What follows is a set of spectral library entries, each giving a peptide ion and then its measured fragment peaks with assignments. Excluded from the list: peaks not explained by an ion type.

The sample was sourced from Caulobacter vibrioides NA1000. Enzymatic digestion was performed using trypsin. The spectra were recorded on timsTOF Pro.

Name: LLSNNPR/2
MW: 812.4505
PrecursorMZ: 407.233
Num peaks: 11
202.083 1 internal SN
227.176 2 b2
255.143 6 y2-NH3
272.173 4 y2
369.186 3 y3-NH3
386.217 2 y3
500.261 4 y4
570.264 6 y5-NH3
587.289 100 y5
682.359 5 y6-H2O
700.373 32 y6
Match probability: 0.99

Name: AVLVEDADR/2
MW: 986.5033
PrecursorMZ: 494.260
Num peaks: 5
476.212 12 y4
587.243 12 y5-H2O
605.251 100 y5
704.320 70 y6
817.404 95 y7
Match probability: 0.99

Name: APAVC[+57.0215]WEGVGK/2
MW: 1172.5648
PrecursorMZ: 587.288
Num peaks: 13
204.133 3 y2
339.199 7 b4
360.226 4 y4
467.734 8 y8²⁺
533.178 9 internal C[+57.0215]WEG
542.765 4 y10-H2O²⁺
543.263 4 y10-NH3²⁺
675.349 30 y6
835.371 23 y7
934.444 30 y8
1005.485 31 y9
1102.532 100 y10
1173.573 80 parent
Match probability: 0.99

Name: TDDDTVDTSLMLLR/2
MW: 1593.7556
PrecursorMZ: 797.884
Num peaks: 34
231.061 3 internal DD
288.200 3 y2
314.098 8 b3-H2O
332.107 15 b3
401.287 18 y3
403.182 3 internal VDTS
429.124 5 b4-H2O
431.177 5 internal DDTV
447.136 18 b4
520.188 5 a5
530.170 22 b5-H2O
532.327 31 y4
548.183 41 b5
619.255 13 a6
629.239 22 b6-H2O
645.411 20 y5
647.252 36 b6
689.842 3 y12²⁺
732.443 41 y6
734.279 2 a7
744.268 3 b7-H2O
762.273 17 b7
833.491 35 y7
845.320 3 b8-H2O
863.324 6 b8
930.504 4 y8-H2O
948.516 100 y8
1047.584 44 y9
1063.434 7 b10
1148.638 6 y10
1194.478 4 b11
1263.663 3 y11
1378.682 9 y12
1594.755 48 parent
Match probability: 0.99

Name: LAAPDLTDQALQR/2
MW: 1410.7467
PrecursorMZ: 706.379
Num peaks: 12
284.125 3 internal APD
303.174 3 y2
416.260 11 y3
487.301 2 y4
615.353 20 y5
730.381 9 y6
831.430 32 y7
944.512 10 y8
1059.549 3 y9
1138.591 9 y10-H2O
1156.598 100 y10
1227.629 41 y11
Match probability: 0.99